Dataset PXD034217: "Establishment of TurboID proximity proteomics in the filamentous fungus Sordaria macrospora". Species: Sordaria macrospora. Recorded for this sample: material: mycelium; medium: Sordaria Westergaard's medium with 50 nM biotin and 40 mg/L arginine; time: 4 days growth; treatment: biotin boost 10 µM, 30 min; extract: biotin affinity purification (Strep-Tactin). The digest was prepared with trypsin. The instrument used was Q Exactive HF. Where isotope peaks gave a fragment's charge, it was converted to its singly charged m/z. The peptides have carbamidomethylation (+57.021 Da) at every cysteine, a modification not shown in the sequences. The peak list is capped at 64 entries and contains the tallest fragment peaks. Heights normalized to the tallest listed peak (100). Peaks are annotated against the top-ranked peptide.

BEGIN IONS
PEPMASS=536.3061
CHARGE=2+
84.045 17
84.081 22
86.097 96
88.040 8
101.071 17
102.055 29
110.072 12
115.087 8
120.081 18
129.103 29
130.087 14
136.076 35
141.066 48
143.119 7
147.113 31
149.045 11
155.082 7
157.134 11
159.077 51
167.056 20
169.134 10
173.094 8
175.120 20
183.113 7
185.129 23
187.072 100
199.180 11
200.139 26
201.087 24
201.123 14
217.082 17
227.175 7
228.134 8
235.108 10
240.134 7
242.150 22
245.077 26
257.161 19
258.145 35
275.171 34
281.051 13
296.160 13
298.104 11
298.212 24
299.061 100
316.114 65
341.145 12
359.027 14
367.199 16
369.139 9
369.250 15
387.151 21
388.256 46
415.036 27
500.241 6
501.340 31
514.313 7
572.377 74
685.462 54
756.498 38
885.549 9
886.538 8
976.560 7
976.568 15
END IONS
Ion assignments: y1 147.113; y2 275.171; y3 388.256; y4 501.340; y5 572.377; y6 685.462; y7 756.498; y8 885.549; b2 187.072; b3 316.114; b4 387.151; y1-H2O 129.103; y1-NH3 130.087; y2-H2O 257.161; y2-NH3 258.145; b3-H2O 298.104; b4-H2O 369.139; a2 159.077; int. AL-CO 157.134; int. EA-CO 173.094; int. AL 185.129; int. LL-CO 199.180; int. EA 201.087; int. DE-CO 217.082; int. LL 227.175; int. LQ 242.150; int. DE 245.077; int. LAL 298.212; int. ALAL 369.250; immonium E-H2O 84.045; immonium K-NH3 84.081; immonium L/I 86.097; immonium D 88.040; immonium Q 101.071; immonium E 102.055
Plausible peptides:
1. ADEALALLQK	99%
Formula: C47H82N12O16
Calculated mass: 1070.5972 Da
Error: +0.4 ppm
Intensity explained: 67%
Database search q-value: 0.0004
Order not shown by the fragments: A1-D2